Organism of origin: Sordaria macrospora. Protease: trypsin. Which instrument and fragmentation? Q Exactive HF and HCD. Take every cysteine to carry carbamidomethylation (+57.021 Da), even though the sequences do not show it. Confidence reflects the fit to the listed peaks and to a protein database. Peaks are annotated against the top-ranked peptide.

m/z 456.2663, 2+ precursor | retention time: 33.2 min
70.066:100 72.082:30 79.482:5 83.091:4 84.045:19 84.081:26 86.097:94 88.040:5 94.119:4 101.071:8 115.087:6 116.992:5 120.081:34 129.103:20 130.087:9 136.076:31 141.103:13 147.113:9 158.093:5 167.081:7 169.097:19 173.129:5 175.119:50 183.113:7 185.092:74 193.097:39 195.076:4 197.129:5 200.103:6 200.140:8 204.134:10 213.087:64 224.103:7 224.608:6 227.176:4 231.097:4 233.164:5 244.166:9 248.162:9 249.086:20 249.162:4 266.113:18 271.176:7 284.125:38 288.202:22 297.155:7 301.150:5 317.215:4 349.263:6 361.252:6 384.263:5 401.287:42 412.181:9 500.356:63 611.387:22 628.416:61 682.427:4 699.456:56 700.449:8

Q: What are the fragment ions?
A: 70.066 [imm P], 72.082 [imm V], 84.045 [imm Q-NH3], 86.097 [imm L/I], 88.040 [a(1)+], 101.071 [imm Q], 141.103 [int(PA-CO)], 158.093 [y(1)-NH3+], 169.097 [int(PA)], 175.119 [y(1)+], 185.092 [a(2)+], 195.076 [b(2)-H2O+], 200.103 [int(AQ)], 213.087 [b(2)+], 227.176 [int(LL)], 266.113 [b(3)-H2O+], 271.176 [y(2)-NH3+], 284.125 [b(3)+], 288.202 [y(2)+], 297.155 [int(PAQ)], 384.263 [y(3)-NH3+], 401.287 [y(3)+], 412.181 [b(4)+], 500.356 [y(4)+], 611.387 [y(5)-NH3+], 628.416 [y(5)+], 682.427 [y(6)-NH3+], 699.456 [y(6)+]

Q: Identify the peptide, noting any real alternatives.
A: DPAQVLLR
Assignment confidence: fairly confident

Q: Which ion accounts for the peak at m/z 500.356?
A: That peak, m/z 500.356, is y(4)+: the last 4 residues (VLLR), charge 1+.

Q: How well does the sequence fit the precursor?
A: The error is -6.1 ppm relative to the theoretical m/z of 456.2691.